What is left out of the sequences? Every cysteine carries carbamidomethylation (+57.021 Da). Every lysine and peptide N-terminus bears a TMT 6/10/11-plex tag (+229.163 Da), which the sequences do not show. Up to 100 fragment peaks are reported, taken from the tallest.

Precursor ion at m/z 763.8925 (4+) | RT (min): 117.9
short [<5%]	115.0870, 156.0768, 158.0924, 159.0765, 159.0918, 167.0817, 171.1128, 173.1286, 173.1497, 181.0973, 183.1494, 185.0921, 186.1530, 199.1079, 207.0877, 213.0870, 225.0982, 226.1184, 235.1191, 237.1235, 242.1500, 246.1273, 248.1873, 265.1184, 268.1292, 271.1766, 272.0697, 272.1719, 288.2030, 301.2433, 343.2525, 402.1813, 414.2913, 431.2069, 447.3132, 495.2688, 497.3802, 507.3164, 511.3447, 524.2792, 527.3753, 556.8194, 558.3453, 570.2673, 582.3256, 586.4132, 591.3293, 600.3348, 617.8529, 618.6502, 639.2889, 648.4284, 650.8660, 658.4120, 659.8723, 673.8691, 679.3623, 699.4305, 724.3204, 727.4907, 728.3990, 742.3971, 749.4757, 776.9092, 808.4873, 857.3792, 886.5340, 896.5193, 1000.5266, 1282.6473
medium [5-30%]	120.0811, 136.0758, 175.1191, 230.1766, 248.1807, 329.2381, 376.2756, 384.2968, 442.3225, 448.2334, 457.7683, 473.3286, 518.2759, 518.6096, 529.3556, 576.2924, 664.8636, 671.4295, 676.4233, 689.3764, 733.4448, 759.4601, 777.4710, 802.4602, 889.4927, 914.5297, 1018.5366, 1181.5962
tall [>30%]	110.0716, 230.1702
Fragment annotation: 175.1191 [y1]; 288.2030 [y2]; 448.2334 [y3]; 576.2924 [y4]; 689.3764 [y5]; 802.4602 [y6]; 889.4927 [y7]; 1018.5366 [y8]; 1181.5962 [y9]; 1282.6473 [y10]; 329.2381 [b1]; 442.3225 [b2]; 529.3556 [b3]; 676.4233 [b4]; 777.4710 [b5]; 914.5297 [b6]; 457.7683 [b6^2]; 556.8194 [b8^2]; 600.3348 [b9^2]; 673.8691 [b10^2]; 742.3971 [b11^2]; 495.2688 [b11^3]; 524.2792 [b12^3]; 158.0924 [y1-17]; 271.1766 [y2-17]; 431.2069 [y3-17]; 1000.5266 [y8-18]; 511.3447 [b3-18]; 658.4120 [b4-18]; 759.4601 [b5-18]; 896.5193 [b6-18]; 591.3293 [b9-18^2]; 664.8636 [b10-18^2]; 776.9092 [b12-18^2]; 301.2433 [a1]; 648.4284 [a4]; 749.4757 [a5]; 886.5340 [a6]; 159.0765 [internal SA]; 171.1128 [internal PT-28]; 181.0973 [internal PT-18]; 199.1079 [internal PT]; 207.0877 [internal HS-18]; 225.0982 [internal HS]; 235.1191 [internal HP]; 237.1235 [internal TY-28]; 242.1500 [internal LQ]; 265.1184 [internal TY]; 402.1813 [internal LQC]; 570.2673 [internal PTSFH]; 110.0716 [immonium H]; 120.0811 [immonium F]; 136.0758 [immonium Y]; 230.1702 [cleaved tag]
Sequence: VLSFTHPTSFHSAETYESLLQCLR
Probability correct: 0.99
Chemical formula: C134[13C]4H211N34[15N]O41S
Bond coverage: 21 of 23
Protein's organism: Homo sapiens
Residues the ladder does not order: P7-T8, A13-E14

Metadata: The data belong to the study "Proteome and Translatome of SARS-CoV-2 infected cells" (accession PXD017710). The sample comes from Homo sapiens. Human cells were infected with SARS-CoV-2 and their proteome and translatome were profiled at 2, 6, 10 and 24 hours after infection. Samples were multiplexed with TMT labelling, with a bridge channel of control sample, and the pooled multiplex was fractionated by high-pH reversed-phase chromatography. The sample: run type: fraction series; material: cells; fraction: 8. Protease used: trypsin. Instrument: Q Exactive HF; fragmentation: HCD.